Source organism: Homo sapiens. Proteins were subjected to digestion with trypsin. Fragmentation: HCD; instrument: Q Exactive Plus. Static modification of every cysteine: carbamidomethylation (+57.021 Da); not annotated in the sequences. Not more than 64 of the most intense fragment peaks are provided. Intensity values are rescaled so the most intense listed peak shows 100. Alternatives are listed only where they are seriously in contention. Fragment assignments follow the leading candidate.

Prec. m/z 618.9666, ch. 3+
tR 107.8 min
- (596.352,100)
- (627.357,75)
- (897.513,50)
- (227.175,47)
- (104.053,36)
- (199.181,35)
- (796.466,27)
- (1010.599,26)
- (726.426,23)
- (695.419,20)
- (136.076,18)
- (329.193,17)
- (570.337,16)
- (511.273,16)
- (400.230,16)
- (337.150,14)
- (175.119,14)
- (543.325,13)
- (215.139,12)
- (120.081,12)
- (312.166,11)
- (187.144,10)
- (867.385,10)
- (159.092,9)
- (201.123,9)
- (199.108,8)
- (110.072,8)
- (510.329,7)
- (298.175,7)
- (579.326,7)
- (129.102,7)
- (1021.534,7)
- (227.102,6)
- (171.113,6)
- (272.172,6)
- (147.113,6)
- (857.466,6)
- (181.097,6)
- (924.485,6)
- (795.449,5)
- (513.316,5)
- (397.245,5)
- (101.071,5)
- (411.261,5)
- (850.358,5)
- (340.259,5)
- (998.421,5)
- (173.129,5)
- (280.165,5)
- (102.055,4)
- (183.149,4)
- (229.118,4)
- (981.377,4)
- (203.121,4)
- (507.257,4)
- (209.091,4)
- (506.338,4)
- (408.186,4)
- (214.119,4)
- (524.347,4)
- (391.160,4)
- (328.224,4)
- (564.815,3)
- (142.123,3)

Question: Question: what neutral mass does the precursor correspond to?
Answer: Neutral mass: 1853.878 Da; formula: (m/z − 1.00728) × 3.

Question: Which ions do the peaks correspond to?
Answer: 175.119: y1+, 329.193: y3+, 400.230: y4+, 513.316: y5+, 570.337: y6+, 627.357: y7+, 726.426: y8+, 857.466: y9+, 408.186: b3+, 507.257: b4+, 867.385: b8+, 998.421: b9+, 312.166: y3-NH3+, 391.160: b3-NH3+, 850.358: b8-NH3+, 214.119: int(VGG), 102.055: imm. E, 104.053: imm. M, 136.076: imm. Y

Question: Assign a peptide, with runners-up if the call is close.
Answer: R(+0.98)SYVSSGEMMVGGLAPGR
Chance of being right: 0.85

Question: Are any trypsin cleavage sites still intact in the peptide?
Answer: None.

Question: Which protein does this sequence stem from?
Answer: Glial fibrillary acidic protein (GFAP, P14136), residues 12 to 29.

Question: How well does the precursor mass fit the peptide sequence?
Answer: Error in ppm: +0.8 (calculated m/z 618.9661).

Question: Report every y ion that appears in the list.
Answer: y1, y3, y4, y5, y6, y7, y8 and y9.